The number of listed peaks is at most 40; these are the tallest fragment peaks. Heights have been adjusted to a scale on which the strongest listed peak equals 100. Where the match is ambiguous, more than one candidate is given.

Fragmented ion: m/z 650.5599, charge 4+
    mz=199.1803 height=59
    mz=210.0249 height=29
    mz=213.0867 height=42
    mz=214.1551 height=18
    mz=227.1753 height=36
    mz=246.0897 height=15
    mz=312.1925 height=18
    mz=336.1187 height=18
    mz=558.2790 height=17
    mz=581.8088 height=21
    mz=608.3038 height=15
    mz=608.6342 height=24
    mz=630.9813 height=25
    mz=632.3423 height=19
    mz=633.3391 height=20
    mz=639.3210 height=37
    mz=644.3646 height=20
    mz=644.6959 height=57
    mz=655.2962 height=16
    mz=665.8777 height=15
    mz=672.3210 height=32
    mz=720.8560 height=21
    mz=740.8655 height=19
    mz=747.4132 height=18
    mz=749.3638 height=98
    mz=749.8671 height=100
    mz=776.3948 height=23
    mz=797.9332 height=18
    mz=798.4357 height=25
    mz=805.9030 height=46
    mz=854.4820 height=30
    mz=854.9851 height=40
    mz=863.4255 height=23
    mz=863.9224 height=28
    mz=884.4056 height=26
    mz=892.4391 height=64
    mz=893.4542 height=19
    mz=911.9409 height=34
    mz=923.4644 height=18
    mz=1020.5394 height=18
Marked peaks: no assignments
Top hit: unassigned

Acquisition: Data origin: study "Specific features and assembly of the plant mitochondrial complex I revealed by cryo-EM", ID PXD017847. Species of origin: Brassica oleracea var. botrytis. Instrument | Q Exactive.